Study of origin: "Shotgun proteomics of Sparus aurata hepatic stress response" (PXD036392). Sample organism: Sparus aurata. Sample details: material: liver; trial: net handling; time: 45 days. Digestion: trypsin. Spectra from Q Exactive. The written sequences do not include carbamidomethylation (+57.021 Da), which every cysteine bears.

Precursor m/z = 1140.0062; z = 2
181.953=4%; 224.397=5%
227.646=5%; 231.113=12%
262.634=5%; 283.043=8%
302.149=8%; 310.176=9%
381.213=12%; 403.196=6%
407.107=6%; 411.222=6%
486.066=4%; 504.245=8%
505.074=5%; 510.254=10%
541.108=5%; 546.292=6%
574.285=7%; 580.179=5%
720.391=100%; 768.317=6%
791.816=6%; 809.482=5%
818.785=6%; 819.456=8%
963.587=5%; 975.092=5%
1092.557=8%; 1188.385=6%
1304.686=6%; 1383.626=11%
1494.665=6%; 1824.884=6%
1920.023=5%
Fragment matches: 231.113 b2-H2O; 302.149 b3-H2O; 310.176 y2; 381.213 y3; 403.196 b4-H2O; 407.107 int(CMD); 411.222 int(PLEA); 504.245 b5-H2O; 510.254 y4; 574.285 int(PLEAY); 720.391 y6; 768.317 b7; 819.456 y7; 1092.557 y10; 1383.626 y12; 1494.665 y13-NH3
Likeliest peptide: FTATTMDQCMDSAVPLEAYK 90%
Chemical formula: C97H151N23O34S3
Precursor mass error: +1.0 ppm
Observed mass: 2277.998 Da
Residues the ladder does not order: F1-D7, C9-M10, D11-A13, P15-L16, Y19-K20